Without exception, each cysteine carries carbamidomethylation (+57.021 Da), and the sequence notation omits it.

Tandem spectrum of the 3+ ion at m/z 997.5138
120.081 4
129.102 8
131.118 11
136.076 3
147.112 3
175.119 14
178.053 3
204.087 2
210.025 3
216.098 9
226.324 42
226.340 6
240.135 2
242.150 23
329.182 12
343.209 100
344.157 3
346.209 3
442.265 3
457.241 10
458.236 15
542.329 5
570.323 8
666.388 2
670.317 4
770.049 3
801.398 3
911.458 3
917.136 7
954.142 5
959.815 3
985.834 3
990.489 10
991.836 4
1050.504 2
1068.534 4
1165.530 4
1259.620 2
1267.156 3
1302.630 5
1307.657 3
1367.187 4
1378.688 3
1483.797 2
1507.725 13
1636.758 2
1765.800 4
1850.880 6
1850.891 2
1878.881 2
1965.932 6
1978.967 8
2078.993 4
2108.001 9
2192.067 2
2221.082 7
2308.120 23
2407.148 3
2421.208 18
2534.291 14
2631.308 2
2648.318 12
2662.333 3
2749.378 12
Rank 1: LQSQLLSIEKEVDEYKNFRPDDPAR
Estimated confidence: firm
Close rivals: -
Chemical formula: C131H208N36O44; Precursor error: +1.7 ppm; Explained intensity: 69%; Backbone bonds with an ion: 16 of 24; Protein's organism: Rattus norvegicus; Order taken from the database: E11-D13, Y15-R19, P20-D21, P23-A24
Peaks accounted for:
mz,ion
175.119,y1+
343.209,y3+
458.236,y4+
670.317,y6+
1378.688,y11+
1507.725,y12+
1850.880,y15+
1978.967,y16+
2108.001,y17+
2221.082,y18+
2308.120,y19+
2421.208,y20+
2534.291,y21+
2662.333,y22+
2749.378,y23+
917.136,y23+++
959.815,y24+++
242.150,b2+
329.182,b3+
457.241,b4+
570.323,b5+
1483.797,b13+
1267.156,b21++
2648.318,b22+
666.388,b6-NH3+
2631.308,b22-NH3+
542.329,a5+
991.836,parent-NH3+++
216.098,int QS
344.157,int QSQ
442.265,int SQLL
120.081,imm F
136.076,imm Y

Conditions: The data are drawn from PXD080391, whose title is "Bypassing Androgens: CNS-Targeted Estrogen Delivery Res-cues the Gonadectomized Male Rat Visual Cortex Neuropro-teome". Sample: Rattus norvegicus. Conditions of this sample: strain: Brown Norway; material: visual cortex. Cleaved with trypsin. Run on Orbitrap Exploris 480.